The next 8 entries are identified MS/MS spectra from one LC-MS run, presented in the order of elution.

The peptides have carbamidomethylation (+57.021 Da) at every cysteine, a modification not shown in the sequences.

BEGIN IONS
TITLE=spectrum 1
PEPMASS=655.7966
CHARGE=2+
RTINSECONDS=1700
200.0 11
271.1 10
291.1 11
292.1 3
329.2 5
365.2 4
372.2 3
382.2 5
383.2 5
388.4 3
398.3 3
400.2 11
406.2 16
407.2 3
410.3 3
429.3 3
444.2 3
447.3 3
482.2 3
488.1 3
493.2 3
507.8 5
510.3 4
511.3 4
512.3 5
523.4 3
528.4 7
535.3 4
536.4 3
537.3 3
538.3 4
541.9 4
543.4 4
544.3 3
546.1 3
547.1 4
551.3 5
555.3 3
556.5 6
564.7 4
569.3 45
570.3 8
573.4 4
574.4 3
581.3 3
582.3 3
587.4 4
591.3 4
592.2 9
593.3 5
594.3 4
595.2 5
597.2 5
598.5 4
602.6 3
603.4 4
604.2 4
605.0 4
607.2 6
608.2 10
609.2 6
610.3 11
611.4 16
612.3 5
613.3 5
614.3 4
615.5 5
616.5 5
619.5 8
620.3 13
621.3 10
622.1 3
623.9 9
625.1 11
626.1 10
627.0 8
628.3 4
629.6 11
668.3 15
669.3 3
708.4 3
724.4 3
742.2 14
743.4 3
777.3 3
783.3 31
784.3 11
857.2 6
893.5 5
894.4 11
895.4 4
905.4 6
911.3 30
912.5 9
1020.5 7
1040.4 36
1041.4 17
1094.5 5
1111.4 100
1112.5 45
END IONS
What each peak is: 291.1 (y3) | 406.2 (y4) | 569.3 (y5) | 668.3 (y6) | 783.3 (y7) | 911.3 (y8) | 1040.4 (y9) | 1111.4 (y10) | 620.3 (y11^2) | 200.0 (b2) | 271.1 (b3) | 400.2 (b4) | 742.2 (b7) | 905.4 (b8) | 1020.5 (b9) | 894.4 (y8-NH3) | 611.4 (y11-H2O^2) | 382.2 (b4-H2O) | 625.1 (b6-H2O) | 372.2 (a4) | 407.2 (y4+i) | 570.3 (y5+i) | 669.3 (y6+i) | 743.4 (b7+i) | 784.3 (y7+i) | 895.4 (y8-NH3+i) | 912.5 (y8+i) | 1041.4 (y9+i) | 1112.5 (y10+i)
ID: AQAEQDVYDSGK
Conf.: 99%
Modifications: none | Chemical formula: C54H83N15O23 | Bonds covered: 9 of 11

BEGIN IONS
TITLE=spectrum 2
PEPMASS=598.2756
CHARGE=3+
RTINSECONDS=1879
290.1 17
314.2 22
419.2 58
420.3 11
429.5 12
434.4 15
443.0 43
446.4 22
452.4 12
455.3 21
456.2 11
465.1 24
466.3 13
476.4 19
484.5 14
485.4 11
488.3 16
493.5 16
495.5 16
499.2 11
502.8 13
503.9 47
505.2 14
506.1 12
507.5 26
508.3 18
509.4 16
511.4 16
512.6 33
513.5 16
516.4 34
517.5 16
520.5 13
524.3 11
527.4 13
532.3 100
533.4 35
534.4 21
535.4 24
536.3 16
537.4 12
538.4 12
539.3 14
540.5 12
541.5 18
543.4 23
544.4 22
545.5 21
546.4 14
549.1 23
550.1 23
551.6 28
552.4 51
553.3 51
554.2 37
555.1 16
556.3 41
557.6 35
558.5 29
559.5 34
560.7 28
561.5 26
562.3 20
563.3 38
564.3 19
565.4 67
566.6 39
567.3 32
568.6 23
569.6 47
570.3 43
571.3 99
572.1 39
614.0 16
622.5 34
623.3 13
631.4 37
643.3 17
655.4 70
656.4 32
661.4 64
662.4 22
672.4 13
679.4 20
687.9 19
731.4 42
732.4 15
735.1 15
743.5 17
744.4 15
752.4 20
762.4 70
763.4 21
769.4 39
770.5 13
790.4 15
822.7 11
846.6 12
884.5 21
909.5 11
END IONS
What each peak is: 290.1 (y2) | 419.2 (y3) | 532.3 (y4) | 661.4 (y5) | 762.4 (y6) | 909.5 (y7) | 455.3 (y7^2) | 512.6 (y8^2) | 569.6 (y9^2) | 556.3 (b5) | 655.4 (b6) | 769.4 (b7) | 884.5 (b8) | 443.0 (b8^2) | 516.4 (b9^2) | 631.4 (b11^2) | 687.9 (b12^2) | 643.3 (y5-H2O) | 539.3 (b5-NH3) | 752.4 (b13^2 or b7-NH3) | 420.3 (y3+i) | 533.4 (y4+i) | 656.4 (b6+i) | 662.4 (y5+i) | 763.4 (y6+i) | 770.5 (b7+i)
ID: LRGNDVNDM(ox)TEIEDR
Conf.: 99%
Modifications: oxidation on M9 | Chemical formula: C70H117N23O30S | Bonds covered: 9 of 14

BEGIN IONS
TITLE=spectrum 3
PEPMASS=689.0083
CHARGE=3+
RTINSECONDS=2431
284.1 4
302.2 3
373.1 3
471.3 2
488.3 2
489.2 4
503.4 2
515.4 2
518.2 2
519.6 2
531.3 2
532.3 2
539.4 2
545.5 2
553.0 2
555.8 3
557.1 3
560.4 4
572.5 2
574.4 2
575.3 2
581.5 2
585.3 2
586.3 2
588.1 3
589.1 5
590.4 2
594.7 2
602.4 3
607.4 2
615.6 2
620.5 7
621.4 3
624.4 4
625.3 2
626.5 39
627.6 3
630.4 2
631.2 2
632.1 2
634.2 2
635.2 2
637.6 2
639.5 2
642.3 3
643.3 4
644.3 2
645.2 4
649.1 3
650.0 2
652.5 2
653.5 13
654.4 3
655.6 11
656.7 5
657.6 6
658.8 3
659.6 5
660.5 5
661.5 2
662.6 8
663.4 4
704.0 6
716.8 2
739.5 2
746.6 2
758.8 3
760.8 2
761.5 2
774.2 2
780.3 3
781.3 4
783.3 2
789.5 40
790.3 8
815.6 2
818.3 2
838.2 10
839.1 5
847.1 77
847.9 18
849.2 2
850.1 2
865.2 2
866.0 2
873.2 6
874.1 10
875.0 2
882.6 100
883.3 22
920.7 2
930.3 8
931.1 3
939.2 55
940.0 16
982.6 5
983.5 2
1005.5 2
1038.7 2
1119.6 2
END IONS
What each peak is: 489.2 (y5) | 602.4 (y6) | 1119.6 (y10) | 560.4 (y10^2) | 653.5 (y11^2) | 704.0 (y12^2) | 789.5 (y14^2) | 847.1 (y15^2) | 882.6 (y16^2) | 939.2 (y17^2) | 626.5 (y17^3) | 982.6 (y18^2) | 302.2 (b3) | 373.1 (b4) | 488.3 (b5) | 838.2 (y15-H2O^2) | 284.1 (b3-H2O) | 655.6 (y18^3 or b12-NH3^2) | 930.3 (y17-H2O^2 or y17-NH3^2)
ID: TSLADGNTWNHEHIATIGK
Conf.: 99%
Modifications: none | Chemical formula: C89H137N27O30 | Bonds covered: 10 of 18

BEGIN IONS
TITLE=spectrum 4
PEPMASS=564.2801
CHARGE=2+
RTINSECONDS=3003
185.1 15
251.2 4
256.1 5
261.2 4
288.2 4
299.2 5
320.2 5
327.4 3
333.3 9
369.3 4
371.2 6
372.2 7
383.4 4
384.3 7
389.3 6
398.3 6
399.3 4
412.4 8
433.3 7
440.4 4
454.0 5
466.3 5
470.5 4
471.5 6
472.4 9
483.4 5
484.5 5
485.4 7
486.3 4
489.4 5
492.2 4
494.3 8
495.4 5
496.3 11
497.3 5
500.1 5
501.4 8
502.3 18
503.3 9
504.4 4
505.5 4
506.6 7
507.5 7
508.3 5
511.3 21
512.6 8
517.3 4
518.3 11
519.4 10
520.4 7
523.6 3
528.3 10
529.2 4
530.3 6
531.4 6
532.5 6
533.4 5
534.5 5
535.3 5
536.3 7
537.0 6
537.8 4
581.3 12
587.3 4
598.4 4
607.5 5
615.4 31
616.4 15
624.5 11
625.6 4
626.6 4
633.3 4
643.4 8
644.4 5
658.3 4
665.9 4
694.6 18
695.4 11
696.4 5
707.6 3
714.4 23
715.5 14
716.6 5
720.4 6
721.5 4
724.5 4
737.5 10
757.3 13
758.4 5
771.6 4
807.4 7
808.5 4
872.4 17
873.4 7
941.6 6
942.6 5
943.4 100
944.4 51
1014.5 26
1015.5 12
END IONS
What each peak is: 333.3 (y2) | 496.3 (y3) | 643.4 (y4) | 757.3 (y5) | 872.4 (y6) | 943.4 (y7) | 472.4 (y7^2) | 1014.5 (y8) | 185.1 (b2) | 256.1 (b3) | 371.2 (b4) | 497.3 (y3+i) | 758.4 (y5+i) | 873.4 (y6+i) | 944.4 (y7+i) | 1015.5 (y8+i)
ID: IAADNFYWK
Conf.: 99%
Modifications: none | Chemical formula: C55H74N12O14 | Bonds covered: 7 of 8

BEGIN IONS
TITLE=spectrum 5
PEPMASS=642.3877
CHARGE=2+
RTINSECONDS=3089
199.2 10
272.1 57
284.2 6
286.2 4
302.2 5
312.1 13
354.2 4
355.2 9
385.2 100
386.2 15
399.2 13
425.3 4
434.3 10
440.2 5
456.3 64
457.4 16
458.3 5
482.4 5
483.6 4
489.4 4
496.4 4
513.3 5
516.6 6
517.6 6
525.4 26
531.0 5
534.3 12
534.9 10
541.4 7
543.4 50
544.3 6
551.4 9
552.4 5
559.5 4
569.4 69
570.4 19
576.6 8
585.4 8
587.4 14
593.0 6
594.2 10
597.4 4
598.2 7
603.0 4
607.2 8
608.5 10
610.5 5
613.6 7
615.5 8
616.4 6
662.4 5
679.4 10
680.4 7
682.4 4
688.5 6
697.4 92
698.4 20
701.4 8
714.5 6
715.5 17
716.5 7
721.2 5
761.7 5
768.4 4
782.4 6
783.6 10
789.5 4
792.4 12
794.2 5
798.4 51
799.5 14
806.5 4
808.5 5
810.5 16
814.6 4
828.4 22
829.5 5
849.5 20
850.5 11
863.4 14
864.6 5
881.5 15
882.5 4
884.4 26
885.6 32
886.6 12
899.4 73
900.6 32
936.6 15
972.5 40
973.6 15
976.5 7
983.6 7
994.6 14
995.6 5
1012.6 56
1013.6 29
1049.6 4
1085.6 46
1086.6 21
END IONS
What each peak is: 272.1 (y2) | 385.2 (y3) | 456.3 (y4) | 569.4 (y5) | 697.4 (y7) | 798.4 (y8) | 885.6 (y9) | 972.5 (y10) | 1085.6 (y11) | 543.4 (y11^2) | 199.2 (b2) | 312.1 (b3) | 399.2 (b4) | 587.4 (b6) | 715.5 (b8) | 828.4 (b9) | 899.4 (b10) | 1012.6 (b11) | 551.4 (y5-H2O) | 679.4 (y7-H2O) | 810.5 (b9-H2O) | 881.5 (b10-H2O) | 994.6 (b11-H2O) | 284.2 (a3) | 386.2 (y3+i) | 457.4 (y4+i) | 570.4 (y5+i) | 698.4 (y7+i) | 716.5 (b8+i) | 799.5 (y8+i) | 829.5 (b9+i) | 882.5 (b10-H2O+i) | 886.6 (y9+i) | 900.6 (b10+i) | 973.6 (y10+i) | 995.6 (b11-H2O+i) | 1013.6 (b11+i) | 1086.6 (y11+i)
ID: VVLSSTGALALPR
Conf.: 99%
Modifications: none | Chemical formula: C57H102N16O17 | Bonds covered: 9 of 12

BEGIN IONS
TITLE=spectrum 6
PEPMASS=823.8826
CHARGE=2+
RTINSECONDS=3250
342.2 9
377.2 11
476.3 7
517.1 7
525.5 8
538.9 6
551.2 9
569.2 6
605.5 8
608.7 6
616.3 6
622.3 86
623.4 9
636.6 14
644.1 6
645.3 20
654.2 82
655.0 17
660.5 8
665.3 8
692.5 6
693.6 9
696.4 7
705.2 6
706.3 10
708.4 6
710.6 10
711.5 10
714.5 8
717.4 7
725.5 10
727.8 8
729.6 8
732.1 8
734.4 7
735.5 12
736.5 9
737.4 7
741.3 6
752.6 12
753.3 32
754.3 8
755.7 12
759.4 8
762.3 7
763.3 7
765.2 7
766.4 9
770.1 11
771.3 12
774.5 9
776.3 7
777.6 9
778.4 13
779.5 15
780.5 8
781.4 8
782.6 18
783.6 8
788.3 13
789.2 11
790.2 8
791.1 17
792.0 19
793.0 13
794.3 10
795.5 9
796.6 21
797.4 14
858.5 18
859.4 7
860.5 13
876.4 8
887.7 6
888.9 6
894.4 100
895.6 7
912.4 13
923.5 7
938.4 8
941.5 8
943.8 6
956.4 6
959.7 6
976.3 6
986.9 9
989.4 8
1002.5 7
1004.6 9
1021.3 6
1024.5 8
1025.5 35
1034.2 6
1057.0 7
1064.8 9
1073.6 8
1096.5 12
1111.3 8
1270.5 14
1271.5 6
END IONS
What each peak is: 377.2 (y3) | 476.3 (y4) | 605.5 (y5) | 706.3 (y6) | 894.4 (y8) | 1025.5 (y9) | 1096.5 (y10) | 654.2 (y12^2) | 551.2 (b5) | 622.3 (b6) | 753.3 (b7) | 941.5 (b9) | 1270.5 (b12) | 876.4 (y8-H2O) | 1024.5 (b10-H2O) | 623.4 (b6+i) | 754.3 (b7+i) | 1271.5 (b12+i)
ID: (pyro)-QDLPNAMSTTEVTEK
Conf.: 99%
Modifications: cyclisation to pyroglutamate on the N-terminus | Chemical formula: C68H111N17O28S | Bonds covered: 8 of 14

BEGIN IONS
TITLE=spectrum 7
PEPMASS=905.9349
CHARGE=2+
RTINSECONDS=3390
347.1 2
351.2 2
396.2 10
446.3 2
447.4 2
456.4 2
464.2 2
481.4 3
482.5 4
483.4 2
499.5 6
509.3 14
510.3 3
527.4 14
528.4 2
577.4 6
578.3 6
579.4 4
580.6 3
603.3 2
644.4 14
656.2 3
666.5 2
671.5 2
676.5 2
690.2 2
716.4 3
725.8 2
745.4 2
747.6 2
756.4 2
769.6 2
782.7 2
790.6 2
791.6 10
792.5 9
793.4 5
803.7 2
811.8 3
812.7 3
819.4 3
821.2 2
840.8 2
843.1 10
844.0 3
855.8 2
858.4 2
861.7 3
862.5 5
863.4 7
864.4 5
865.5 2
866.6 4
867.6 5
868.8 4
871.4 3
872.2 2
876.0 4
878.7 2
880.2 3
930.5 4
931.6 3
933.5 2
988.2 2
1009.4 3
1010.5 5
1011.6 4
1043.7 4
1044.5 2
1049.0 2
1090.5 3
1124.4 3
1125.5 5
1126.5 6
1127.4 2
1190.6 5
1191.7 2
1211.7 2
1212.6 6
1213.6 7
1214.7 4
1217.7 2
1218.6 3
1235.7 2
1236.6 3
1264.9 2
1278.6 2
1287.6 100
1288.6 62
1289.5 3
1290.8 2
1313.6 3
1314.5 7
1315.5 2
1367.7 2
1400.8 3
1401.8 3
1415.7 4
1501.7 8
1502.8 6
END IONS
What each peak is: 446.3 (y4) | 577.4 (y5) | 676.5 (y6) | 791.6 (y7) | 862.5 (y8) | 499.5 (b5) | 481.4 (b5-H2O) | 482.5 (b5-NH3) | 1217.7 (b12-NH3)
ID: VLANTTSDFADVMVDGR
Conf.: 90%
Modifications: none | Chemical formula: C76H123N21O28S | Bonds covered: 6 of 16

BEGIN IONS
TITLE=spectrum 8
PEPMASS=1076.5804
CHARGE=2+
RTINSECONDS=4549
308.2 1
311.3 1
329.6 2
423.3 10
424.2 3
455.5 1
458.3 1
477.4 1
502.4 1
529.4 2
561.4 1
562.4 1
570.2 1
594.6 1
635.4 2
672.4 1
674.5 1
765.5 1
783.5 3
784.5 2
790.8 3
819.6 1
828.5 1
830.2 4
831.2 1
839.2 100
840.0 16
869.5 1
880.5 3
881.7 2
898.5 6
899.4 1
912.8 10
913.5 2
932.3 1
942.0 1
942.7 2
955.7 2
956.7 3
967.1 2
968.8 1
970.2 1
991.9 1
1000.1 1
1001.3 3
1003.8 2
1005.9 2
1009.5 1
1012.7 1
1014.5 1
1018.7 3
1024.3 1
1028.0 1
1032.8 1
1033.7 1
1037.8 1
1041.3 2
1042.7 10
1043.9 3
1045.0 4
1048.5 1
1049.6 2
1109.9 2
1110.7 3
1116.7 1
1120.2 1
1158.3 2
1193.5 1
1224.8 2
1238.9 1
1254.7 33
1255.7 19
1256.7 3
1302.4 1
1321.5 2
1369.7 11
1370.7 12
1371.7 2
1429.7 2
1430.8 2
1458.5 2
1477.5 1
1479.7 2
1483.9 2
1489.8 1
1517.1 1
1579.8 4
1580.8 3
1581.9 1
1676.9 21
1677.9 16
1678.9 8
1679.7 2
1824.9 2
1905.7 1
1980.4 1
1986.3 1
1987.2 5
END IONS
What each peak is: 1042.7 (y10) | 1254.7 (y12) | 1369.7 (y13) | 1579.8 (y15) | 1676.9 (y16) | 839.2 (y16^2) | 912.8 (y17^2) | 783.5 (b7) | 898.5 (b8) | 1110.7 (b10) | 830.2 (y16-H2O^2) | 880.5 (b8-H2O) | 881.7 (b8-H2O+i) | 899.4 (b8+i) | 1255.7 (y12+i) | 1370.7 (y13+i) | 1580.8 (y15+i) | 1677.9 (y16+i)
ID: QSIFPPIDPDSPLALALETK
Conf.: 99%
Modifications: none | Chemical formula: C99H158N22O31 | Bonds covered: 6 of 19

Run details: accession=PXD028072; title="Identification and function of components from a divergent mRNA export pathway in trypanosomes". Sample origin: Trypanosoma cruzi Dm28c. The study looks for protein interactors of the mRNA export factors TcSub2 and TceIF4AIII in Trypanosoma cruzi, to find new parts of the trypanosome mRNA maturation and export machinery. Each bait purification is paired with a wild-type control purification. Sample conditions: strain: Dm28c; genotype: wild type. Proteins were cut into peptides with trypsin. Spectra from LTQ Orbitrap XL ETD. Fragment tolerance: 0.5 m/z.